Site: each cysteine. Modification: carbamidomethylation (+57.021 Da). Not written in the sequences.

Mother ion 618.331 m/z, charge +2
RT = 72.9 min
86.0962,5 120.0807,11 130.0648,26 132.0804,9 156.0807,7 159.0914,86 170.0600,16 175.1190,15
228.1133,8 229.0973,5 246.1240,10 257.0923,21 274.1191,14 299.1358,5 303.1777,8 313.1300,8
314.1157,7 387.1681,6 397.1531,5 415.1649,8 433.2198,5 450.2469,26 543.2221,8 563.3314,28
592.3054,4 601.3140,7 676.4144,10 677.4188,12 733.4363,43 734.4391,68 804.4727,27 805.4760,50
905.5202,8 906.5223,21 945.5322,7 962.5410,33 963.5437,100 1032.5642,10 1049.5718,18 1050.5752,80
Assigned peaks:
- y1 +R, 175.1190
- y2 +Q, 303.1777
- y3 +F, 450.2469
- y4 +I, 563.3314
- y5 +L, 676.4144
- y6 +G, 733.4363
- y7 +A, 804.4727
- y8 +T, 905.5202
- y9 +G, 962.5410
- y10 +S, 1049.5718
- b2 +WS, 274.1191
- y3-NH3, 433.2198
- b3-H2O, 313.1300
- a2, 246.1240
- L/I immonium, 86.0962
- F immonium, 120.0807
- W immonium, 159.0914
Candidate: WSGTAGLIFQR
Confidence: 99%
Mods: none; Formula: C57H86N16O15; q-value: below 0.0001; Observed mass: 1234.647 Da; Residues whose order the peaks leave open: none

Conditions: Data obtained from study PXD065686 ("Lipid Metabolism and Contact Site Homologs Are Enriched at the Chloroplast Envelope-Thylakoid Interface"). Source species: Lathyrus oleraceus. The sample: material: chloroplast membrane fraction; extract: sucrose gradient membrane fraction, in-gel tryptic digest. The digest was prepared with trypsin. MS used: Orbitrap Eclipse.